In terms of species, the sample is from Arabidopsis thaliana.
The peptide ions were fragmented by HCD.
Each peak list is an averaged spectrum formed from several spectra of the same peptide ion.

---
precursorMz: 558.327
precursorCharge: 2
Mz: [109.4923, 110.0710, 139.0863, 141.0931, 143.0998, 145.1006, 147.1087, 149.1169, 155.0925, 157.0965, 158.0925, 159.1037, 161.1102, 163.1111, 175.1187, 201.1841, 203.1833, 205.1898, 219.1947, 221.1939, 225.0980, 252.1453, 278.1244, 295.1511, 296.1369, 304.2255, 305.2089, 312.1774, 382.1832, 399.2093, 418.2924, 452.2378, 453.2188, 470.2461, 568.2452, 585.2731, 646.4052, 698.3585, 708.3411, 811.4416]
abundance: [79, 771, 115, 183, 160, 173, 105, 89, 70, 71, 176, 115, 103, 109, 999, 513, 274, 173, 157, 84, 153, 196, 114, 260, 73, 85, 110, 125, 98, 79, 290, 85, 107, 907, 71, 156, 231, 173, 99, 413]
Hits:
1. [iTRAQ8plex]-LLDASHR [very high]
Mods: an iTRAQ 8-plex tag on the N-terminus
Elemental formula: C41[13C]7H82N15[15N]O14
Cleavages seen: 6 of 6
Annotated peaks:
y1 175.1187
y4 470.2461
immonium H 110.0710
b1 418.2924
y2-NH3 295.1511
b3 646.4052
y1-NH3 158.0925
y6 698.3585
y5 585.2731
internal SH 225.0980
y2 312.1774
internal ASH-H2O 278.1244
intact tag 305.2089
y4-NH3 453.2188
y3-NH3 382.1832
y4-H2O 452.2378
y3 399.2093
internal ASH 296.1369
y5-NH3 568.2452